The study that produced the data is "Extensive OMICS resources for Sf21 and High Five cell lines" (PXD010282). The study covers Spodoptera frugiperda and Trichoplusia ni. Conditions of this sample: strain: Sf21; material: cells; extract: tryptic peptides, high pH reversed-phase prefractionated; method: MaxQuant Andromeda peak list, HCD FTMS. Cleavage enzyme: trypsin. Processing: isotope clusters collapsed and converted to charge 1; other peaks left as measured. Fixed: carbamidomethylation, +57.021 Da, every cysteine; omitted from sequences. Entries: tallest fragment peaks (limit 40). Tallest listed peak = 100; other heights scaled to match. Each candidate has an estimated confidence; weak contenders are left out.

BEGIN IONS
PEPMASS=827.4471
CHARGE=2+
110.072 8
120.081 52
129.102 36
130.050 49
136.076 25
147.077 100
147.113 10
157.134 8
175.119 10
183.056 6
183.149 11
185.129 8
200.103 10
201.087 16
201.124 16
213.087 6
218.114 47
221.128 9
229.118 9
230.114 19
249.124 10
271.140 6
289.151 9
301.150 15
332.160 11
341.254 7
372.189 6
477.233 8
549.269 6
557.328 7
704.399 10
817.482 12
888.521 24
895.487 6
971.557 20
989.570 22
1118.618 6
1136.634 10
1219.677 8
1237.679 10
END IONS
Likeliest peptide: KIVTDFLATFTQAAQ (prob. 99%)
Modified residues: none; Chemical formula: C76H120N18O23; Error: +1.4 ppm; Bonds covered: 11 of 14; Protein: ATP synthase subunit alpha (LOC118265881, A0A2H1W1X7); Location: 543-557
Assignments: 147.08 y1, 218.11 y2, 289.15 y3, 341.25 b3, 557.33 b5, 704.40 b6, 817.48 b7, 888.52 b8, 989.57 b9, 1136.63 b10, 1237.68 b11, 130.05 y1-NH3, 200.10 y2-H2O, 201.09 y2-NH3, 271.14 y3-H2O, 971.56 b9-H2O, 1118.62 b10-H2O, 1219.68 b11-H2O, 157.13 internal LA-CO, 185.13 internal LA, 201.12 internal VT, 221.13 internal TF-CO, 230.11 internal TQ, 249.12 internal TF, 301.15 internal TQA, 372.19 internal TQAA, 477.23 internal TDFL, 120.08 immonium F